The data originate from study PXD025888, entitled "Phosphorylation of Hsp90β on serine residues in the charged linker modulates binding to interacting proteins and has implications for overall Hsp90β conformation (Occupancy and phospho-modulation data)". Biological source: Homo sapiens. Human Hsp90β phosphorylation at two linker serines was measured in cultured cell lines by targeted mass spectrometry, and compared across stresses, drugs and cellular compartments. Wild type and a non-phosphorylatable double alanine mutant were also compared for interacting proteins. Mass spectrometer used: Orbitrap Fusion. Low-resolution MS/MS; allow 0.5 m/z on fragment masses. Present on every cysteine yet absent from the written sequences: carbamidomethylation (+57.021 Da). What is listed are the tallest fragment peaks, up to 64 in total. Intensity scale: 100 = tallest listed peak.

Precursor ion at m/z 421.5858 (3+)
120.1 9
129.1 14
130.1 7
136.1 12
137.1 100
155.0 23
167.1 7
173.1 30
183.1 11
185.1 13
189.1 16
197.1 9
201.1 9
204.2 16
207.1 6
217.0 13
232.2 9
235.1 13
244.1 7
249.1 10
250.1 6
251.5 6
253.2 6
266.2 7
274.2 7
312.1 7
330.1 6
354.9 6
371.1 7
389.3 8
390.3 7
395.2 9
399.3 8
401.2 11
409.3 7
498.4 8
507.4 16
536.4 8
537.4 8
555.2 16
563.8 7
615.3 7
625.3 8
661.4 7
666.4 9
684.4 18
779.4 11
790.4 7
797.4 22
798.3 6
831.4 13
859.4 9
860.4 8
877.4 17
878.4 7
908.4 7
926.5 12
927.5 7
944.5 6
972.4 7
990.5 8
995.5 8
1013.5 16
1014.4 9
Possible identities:
* K[+8.0142]LSELER[+10.0083]PHK[+8.0142]: confident, 99%
PTMs: a heavy SILAC label on K1, a heavy SILAC label on R7 and a heavy SILAC label on K10
Theoretical neutral mass: 1261.7353 Da
Bond coverage: 8 of 9
Protein match: Elongin-A (ELOA, Q14241)
Location: 135-144
Protein's organism: Homo sapiens
Order not fixed by the main ion series: P8-H9
Assigned peaks:
- y1, 155.0
- y3, 389.3
- y5, 684.4
- y6, 797.4
- y6²⁺, 399.3
- y7, 926.5
- y8, 1013.5
- y8²⁺, 507.4
- y9²⁺, 563.8
- b6²⁺, 354.9
- y1-H2O, 137.1
- y2-H2O, 274.2
- y3-H2O, 371.1
- y5-H2O, 666.4
- y6-H2O, 779.4
- y7-H2O, 908.4
- y8-H2O, 995.5
- y8-H2O²⁺, 498.4
- b2-H2O, 232.2
- y6 iso1, 798.3
- y7 iso1, 927.5
- y8 iso1, 1014.4